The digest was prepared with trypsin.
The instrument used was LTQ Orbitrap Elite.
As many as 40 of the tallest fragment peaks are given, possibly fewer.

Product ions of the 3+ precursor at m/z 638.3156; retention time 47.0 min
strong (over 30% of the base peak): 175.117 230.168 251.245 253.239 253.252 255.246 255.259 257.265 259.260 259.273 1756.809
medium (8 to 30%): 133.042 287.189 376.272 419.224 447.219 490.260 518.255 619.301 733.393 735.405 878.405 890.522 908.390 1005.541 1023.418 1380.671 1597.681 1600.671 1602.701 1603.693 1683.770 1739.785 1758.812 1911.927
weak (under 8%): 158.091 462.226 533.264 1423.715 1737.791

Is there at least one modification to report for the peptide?
Yes, it carries a TMT 6/10/11-plex tag on the N-terminus, carbamidomethylation on C2 and a TMT 6/10/11-plex tag on K9.

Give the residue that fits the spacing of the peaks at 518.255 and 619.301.
They sit 101.046 apart, and that matches threonine (T) (residue mass 101.048).

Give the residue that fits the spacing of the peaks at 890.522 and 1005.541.
The spacing of 115.019 matches aspartate (D), whose residue mass is 115.027.

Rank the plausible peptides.
(tmt)-GC(cam)ATSSDDK(tmt)AASER [very high, 99%]

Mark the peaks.
m/z 175.12: y1 +R
m/z 462.23: y4 +ASE
m/z 533.26: y5 +A
m/z 890.52: y6 +K(tmt)
m/z 1005.54: y7 +D
m/z 287.19: b1 +(tmt)-G
m/z 447.22: b2 +C(cam)
m/z 518.26: b3 +A
m/z 619.30: b4 +T
m/z 908.39: b7 +SSD
m/z 1023.42: b8 +D
m/z 1380.67: b9 +K(tmt)
m/z 158.09: y1-NH3
m/z 419.22: a2
m/z 490.26: a3
m/z 133.04: imm. C(cam)
m/z 230.17: cleaved tag

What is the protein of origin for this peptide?
Guanine nucleotide-binding protein G(i) subunit alpha (MGAL_10B063956, A0A8B6F3L5), residues 2 to 15.

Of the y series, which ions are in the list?
y1, y4, y5, y6 and y7.

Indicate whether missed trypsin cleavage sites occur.
Yes, 1: after K9.

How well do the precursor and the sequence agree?
The expected m/z is 638.3193, making the error -5.9 ppm.